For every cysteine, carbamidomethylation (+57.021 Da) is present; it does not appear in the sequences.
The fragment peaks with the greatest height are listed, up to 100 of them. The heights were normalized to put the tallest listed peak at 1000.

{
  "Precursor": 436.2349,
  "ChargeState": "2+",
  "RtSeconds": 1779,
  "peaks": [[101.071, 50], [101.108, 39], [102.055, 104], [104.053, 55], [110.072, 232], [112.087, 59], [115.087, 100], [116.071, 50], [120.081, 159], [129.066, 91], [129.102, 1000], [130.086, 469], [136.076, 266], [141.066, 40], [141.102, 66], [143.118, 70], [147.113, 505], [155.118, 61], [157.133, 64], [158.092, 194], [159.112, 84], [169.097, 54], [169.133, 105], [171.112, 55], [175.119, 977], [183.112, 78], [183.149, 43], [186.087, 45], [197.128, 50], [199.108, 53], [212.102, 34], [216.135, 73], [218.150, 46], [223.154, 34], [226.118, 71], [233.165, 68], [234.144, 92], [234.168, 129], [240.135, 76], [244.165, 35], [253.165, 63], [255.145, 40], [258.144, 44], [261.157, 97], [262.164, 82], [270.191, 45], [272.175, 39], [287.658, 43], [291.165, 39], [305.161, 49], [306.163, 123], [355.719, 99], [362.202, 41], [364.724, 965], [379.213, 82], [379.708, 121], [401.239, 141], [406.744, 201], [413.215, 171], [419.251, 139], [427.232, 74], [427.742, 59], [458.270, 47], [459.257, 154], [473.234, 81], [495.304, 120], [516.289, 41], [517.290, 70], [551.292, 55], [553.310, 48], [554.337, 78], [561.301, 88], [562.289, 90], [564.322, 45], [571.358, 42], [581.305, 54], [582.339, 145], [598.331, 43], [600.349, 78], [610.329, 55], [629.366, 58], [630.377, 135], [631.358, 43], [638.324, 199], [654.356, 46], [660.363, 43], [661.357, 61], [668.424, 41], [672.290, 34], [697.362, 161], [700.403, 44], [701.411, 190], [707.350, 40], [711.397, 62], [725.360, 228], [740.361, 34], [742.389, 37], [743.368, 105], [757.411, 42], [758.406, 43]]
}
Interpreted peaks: y(1) at 147.113; y(2) at 234.144; y(3) at 291.165; y(4) at 362.202; y(5) at 459.257; y(7)^2 at 364.724; b(3) at 413.215; b(5) at 581.305; b(6) at 638.324; b(7) at 725.360; y(1)-H2O at 129.102; y(1)-NH3 at 130.086; y(2)-H2O at 216.135; y(6)-NH3 at 598.331; y(7)-H2O^2 at 355.719; b(7)-H2O at 707.350; a(5) at 553.310; a(6) at 610.329; a(7) at 697.362; parent-H2O^2 at 427.232; internal PAG at 226.118; immonium K at 101.108; immonium R-NH3 at 112.087
Interpretation: [Formyl]-DLRPAGSK [85%]
PTMs: formylation on the N-terminus
Molecular formula: C36H62N12O13
Monoisotopic mass: 870.4559 Da
Share of listed intensity explained: 40%
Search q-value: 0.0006
Organism: Mus musculus
Observed mass: 870.455 Da
Order taken from the database: L2-R3

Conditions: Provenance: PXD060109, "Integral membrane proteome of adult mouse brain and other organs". The sample originates from Mus musculus. Cleavage enzyme: trypsin.